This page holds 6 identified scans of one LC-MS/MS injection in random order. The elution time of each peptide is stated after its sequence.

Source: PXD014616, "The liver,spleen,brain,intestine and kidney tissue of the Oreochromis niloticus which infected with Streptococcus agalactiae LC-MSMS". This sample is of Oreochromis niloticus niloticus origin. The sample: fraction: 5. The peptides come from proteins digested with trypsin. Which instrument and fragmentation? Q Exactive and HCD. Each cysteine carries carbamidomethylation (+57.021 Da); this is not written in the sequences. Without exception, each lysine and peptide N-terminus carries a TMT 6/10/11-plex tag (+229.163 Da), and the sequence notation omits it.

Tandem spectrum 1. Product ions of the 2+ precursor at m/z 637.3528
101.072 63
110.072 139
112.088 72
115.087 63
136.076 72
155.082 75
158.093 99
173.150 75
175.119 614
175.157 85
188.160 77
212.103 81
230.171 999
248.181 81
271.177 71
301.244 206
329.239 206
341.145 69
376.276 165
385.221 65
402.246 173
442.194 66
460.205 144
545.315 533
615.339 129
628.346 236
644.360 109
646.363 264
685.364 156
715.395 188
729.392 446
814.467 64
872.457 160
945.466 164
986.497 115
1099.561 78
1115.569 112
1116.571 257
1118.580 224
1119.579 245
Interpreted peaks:
* 230.171 = intact tag
* 175.119 = y1
* 545.315 = b3
* 729.392 = y6
* 646.363 = b4
* 628.346 = y5
* 301.244 = a1
* 329.239 = b1
* 402.246 = y3
* 945.466 = y8
* 872.457 = b6
* 986.497 = b7
* 158.093 = y1-NH3
* 112.088 = imm. R-NH3
* 271.177 = y2-NH3
* 341.145 = internal-PEN
* 442.194 = internal-TPEN
* 385.221 = y3-NH3
Best match: VTDTPENLR
Confidence: firm
RT (min): 34.0

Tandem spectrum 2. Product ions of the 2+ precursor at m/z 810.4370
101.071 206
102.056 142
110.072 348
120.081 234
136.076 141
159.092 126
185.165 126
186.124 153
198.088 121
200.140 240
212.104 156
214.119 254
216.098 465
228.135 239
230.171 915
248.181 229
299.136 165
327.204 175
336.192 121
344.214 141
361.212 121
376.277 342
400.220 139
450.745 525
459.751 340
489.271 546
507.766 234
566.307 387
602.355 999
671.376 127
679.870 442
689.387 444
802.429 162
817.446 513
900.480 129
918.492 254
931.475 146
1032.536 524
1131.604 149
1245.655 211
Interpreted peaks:
* 602.355 = b4
* 230.171 = intact tag
* 489.271 = b3
* 1032.536 = b8
* 817.446 = b6
* 689.387 = b5
* 918.492 = b7
* 1245.655 = b10
* 101.071 = imm. Q
* 327.204 = internal-VNL
* 1131.604 = b9
* 400.220 = b2-H2O
* 900.480 = b7-H2O
* 671.376 = b5-H2O
* 361.212 = b1
Best match: MGAISQTNVNLVGS
Confidence: firm
RT (min): 66.5

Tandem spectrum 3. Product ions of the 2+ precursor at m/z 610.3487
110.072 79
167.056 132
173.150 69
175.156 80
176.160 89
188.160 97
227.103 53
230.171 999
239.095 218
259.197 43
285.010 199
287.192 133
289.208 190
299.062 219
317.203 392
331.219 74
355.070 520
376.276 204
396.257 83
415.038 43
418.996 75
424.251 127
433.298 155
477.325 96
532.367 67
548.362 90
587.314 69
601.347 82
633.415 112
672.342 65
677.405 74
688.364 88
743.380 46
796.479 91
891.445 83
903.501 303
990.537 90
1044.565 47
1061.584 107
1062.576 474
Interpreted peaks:
* 230.171 = intact tag
* 317.203 = b1
* 903.501 = y6
* 376.276 = y1
* 289.208 = a1
* 477.325 = y2
* 548.362 = y3
* 601.347 = precursor-H2O++
* 677.405 = y4
* 672.342 = b4
* 743.380 = b5
Best match: SPEEATK
Confidence: firm
RT (min): 20.9

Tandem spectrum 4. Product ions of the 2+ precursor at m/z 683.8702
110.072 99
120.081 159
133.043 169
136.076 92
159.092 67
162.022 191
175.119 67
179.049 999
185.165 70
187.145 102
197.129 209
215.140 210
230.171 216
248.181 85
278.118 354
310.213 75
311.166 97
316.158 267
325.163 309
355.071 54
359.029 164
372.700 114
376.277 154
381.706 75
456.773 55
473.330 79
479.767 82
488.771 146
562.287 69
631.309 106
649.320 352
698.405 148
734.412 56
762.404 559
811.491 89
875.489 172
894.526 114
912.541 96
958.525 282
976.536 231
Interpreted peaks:
* 179.049 = y1
* 762.404 = b5
* 278.118 = y2
* 649.320 = b4
* 958.525 = b7-H2O
* 976.536 = b7
* 230.171 = intact tag
* 215.140 = internal-IT
* 197.129 = internal-IT-H2O
* 875.489 = b6
* 133.043 = imm. C(cam)
* 698.405 = b5-CH4SO
* 631.309 = b4-H2O
* 187.145 = internal-IT-CO
* 912.541 = b7-CH4SO
* 811.491 = b6-CH4SO
* 562.287 = b3
* 734.412 = a5
Best match: AM[Oxidation]NSLITLVC
Confidence: firm
RT (min): 75.3

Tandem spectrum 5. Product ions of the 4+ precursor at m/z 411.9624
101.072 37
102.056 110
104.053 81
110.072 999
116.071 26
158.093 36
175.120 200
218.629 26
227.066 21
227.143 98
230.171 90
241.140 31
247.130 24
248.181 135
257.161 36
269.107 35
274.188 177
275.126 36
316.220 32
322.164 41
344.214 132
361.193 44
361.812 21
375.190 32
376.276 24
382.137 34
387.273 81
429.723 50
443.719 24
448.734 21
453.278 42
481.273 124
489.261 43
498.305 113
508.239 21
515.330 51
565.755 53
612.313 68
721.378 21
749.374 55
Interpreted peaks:
* 110.072 = imm. H
* 175.120 = y1
* 274.188 = y2
* 344.214 = b1
* 481.273 = b2
* 498.305 = y4-NH3
* 102.056 = imm. E
* 230.171 = intact tag
* 104.053 = imm. M
* 387.273 = y3
* 612.313 = b3
* 749.374 = b4
* 565.755 = b7++
* 515.330 = y4
* 453.278 = a2
* 101.072 = imm. Q
* 257.161 = y2-NH3
* 275.126 = internal-HH
* 158.093 = y1-NH3
* 269.107 = internal-HM
* 382.137 = internal-HED
* 316.220 = a1
* 375.190 = b4++
* 241.140 = b2++
* 443.719 = b5++
* 247.130 = internal-HH-CO
* 508.239 = b6++
* 448.734 = y7++
* 721.378 = a4
Best match: NHMHHEDQLVR
Confidence: firm
RT (min): 11.9

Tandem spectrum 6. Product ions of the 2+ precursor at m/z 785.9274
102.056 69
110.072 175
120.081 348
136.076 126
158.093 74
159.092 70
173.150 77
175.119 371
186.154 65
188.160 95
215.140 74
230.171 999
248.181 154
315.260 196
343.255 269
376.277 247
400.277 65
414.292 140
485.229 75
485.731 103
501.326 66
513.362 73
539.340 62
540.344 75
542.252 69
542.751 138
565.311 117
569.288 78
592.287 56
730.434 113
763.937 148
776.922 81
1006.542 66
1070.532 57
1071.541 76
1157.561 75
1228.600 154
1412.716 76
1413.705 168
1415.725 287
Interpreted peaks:
* 230.171 = intact tag
* 175.119 = y1
* 120.081 = imm. F
* 343.255 = b1
* 315.260 = a1
* 1228.600 = y11
* 414.292 = b2
* 565.311 = y5
* 730.434 = b5
* 776.922 = precursor-H2O++
* 1071.541 = y9 iso1
* 1157.561 = y10
* 158.093 = y1-NH3
* 102.056 = imm. E
* 1006.542 = b7
* 501.326 = b3
* 1070.532 = y9
Best match: LASTQFEATFAR
Confidence: firm
RT (min): 61.0